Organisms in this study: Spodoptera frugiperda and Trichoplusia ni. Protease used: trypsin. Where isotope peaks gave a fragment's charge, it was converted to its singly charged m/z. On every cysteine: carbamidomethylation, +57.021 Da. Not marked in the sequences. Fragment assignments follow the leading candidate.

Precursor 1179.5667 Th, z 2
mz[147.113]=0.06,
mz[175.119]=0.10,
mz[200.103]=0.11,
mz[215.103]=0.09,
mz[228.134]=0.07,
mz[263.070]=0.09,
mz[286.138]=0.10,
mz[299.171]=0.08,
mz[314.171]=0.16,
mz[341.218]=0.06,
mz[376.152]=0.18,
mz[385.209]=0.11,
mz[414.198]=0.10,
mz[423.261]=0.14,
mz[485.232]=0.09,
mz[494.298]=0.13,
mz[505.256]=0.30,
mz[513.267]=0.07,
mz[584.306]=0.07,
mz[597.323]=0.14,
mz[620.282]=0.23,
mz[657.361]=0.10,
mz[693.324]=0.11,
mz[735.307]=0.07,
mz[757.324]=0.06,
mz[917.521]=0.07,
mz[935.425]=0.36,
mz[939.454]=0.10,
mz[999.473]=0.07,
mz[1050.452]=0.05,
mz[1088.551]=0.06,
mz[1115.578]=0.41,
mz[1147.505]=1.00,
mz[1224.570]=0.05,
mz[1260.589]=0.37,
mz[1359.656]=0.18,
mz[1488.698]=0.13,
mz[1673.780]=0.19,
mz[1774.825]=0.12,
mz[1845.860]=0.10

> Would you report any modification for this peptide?
No, nothing to report.

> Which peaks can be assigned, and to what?
175.119 = y1, 200.103 = internal-AQ, 215.103 = b2, 286.138 = internal-DVA, 299.171 = internal-VAQ, 314.171 = b3, 385.209 = b4, 414.198 = internal-DVAQ, 505.256 = y4, 513.267 = b5, 584.306 = b6, 620.282 = y5, 735.307 = y6, 935.425 = y8, 999.473 = b10, 1050.452 = y9, 1147.505 = y10, 1260.589 = y11, 1359.656 = y12, 1488.698 = y13, 1673.780 = y15, 1774.825 = y16, 1845.860 = y17

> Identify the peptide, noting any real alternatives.
VDVAQATGQEVLPDSLDDCGLR - high

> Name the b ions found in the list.
b2, b3, b4, b5, b6 and b10.

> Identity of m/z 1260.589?
Assignment for m/z 1260.589: y11, i.e. the last 11 residues (LPDSLDDCGLR), charge 1+.

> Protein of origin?
DmX-like protein 2 isoform X1 (LOC118274276, A0A9R0EAA2, Spodoptera frugiperda), residues 1680 to 1701 (other genes whose proteins hold it: 2).

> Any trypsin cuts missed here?
Zero missed sites.